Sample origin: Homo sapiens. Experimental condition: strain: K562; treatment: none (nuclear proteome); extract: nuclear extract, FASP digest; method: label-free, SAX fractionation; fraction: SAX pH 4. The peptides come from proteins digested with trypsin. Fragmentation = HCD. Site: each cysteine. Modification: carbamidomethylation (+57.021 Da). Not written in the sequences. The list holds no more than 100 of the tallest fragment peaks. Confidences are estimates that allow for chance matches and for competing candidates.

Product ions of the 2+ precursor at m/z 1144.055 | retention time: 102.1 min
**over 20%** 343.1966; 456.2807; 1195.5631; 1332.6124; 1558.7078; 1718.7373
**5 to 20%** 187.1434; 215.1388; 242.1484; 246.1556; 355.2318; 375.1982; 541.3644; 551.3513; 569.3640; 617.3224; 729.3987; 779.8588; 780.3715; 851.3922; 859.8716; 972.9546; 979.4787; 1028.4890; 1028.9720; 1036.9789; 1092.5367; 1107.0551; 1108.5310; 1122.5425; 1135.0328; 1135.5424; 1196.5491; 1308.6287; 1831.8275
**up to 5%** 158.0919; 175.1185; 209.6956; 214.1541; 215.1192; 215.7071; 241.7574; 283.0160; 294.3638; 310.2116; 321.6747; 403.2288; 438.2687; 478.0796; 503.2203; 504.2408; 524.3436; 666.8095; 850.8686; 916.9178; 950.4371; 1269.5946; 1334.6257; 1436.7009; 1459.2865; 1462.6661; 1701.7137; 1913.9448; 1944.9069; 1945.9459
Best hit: TLQLLCPEHSEGAAYLEEAR
Match confidence: high
PTMs: only the fixed ones
Chemical formula: C98H155N27O34S
Calculated mass: 2286.0950 Da
Explained intensity: 79%
Bonds covered: 14 of 19
Measured neutral mass: 2286.095 Da
Residues the ladder does not order: T1-L2, P7-E8, G12-Y15
Labelled peaks: y1 175.12, y2 246.16, y3 375.20, y4 504.24, y5 617.32, y9 979.48, y10 1108.53, y11 1195.56, y12 1332.61, y12(2+) 666.81, y14 1558.71, y14(2+) 779.86, y15 1718.74, y15(2+) 859.87, y16 1831.83, y17 1944.91, y17(2+) 972.95, y18(2+) 1036.98, b2 215.14, b3 343.20, b4 456.28, b5 569.36, b6 729.40, b9 1092.54, b11 1308.63, y1-17 158.09, y15-17 1701.71, y15-18(2+) 850.87, b4-18 438.27, b5-18 551.35, a2 187.14, parent-18(2+) 1135.03, parent-17(2+) 1135.54, int(LQ-28) 214.15, int(LQ) 242.15, int(LQL) 355.23